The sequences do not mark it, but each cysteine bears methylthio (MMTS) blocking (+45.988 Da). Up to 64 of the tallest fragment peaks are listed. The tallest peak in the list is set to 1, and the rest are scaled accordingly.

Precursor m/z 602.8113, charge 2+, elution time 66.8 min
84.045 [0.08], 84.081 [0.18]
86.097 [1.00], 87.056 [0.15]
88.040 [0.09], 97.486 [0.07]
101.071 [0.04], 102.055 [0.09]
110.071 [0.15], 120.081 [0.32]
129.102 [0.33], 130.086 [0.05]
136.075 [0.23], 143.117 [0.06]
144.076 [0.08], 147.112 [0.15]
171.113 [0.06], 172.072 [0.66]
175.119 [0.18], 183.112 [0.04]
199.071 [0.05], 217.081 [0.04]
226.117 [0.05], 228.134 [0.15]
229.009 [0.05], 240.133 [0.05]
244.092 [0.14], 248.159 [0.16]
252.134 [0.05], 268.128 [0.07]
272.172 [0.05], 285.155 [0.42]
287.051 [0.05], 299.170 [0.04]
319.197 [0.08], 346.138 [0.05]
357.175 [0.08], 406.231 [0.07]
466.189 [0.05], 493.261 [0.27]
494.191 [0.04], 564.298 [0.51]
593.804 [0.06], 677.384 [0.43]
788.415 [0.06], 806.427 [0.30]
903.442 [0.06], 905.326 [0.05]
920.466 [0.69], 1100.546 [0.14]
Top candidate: NGLNELASSATK - 99%
Modifications: none
Elemental formula: C49H85N15O20
Monoisotopic mass: 1203.6095 Da
Bond coverage: 10 of 11
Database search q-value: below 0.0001
Source protein: Nucleoporin NUP170 (NUP170, P38181)
Residues: 35-46
Protein's organism: Saccharomyces cerevisiae
Stretches of unproven order: N1-G2
Peak assignments: 86.10 [imm(L/I)]; 920.47 [y9]; 172.07 [b2]; 564.30 [y6]; 677.38 [y7]; 285.16 [b3]; 129.10 [y1-H2O]; 806.43 [y8]; 493.26 [y5]; 84.08 [imm(K-NH3)]; 248.16 [y2]; 228.13 [int LN]; 147.11 [y1]; 87.06 [a1]; 244.09 [int NE]; 102.06 [imm(E)]; 144.08 [a2]; 319.20 [y3]; 84.05 [imm(E-H2O)]; 357.18 [int LNE]; 406.23 [y4]; 268.13 [b3-NH3]; 171.11 [int GL]; 903.44 [y9-NH3]; 143.12 [int GL-CO]; 788.42 [y8-H2O]; 593.80 [prec-H2O++]; 130.09 [y1-NH3]

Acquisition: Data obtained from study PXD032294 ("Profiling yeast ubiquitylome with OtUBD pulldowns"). Organism(s): Saccharomyces cerevisiae. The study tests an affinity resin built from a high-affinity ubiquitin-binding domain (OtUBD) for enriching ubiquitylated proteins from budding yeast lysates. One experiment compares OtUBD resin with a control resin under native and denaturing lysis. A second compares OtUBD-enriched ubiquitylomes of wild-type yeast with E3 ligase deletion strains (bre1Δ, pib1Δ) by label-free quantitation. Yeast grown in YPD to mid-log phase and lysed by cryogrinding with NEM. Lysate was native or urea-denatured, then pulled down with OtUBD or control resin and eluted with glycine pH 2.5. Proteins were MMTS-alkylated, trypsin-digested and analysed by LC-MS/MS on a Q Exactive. Experimental condition: material: whole cell lysate, affinity pulldown eluate; medium: YPD; time: mid-exponential phase. Proteins were digested with trypsin. Instrument used: Q Exactive.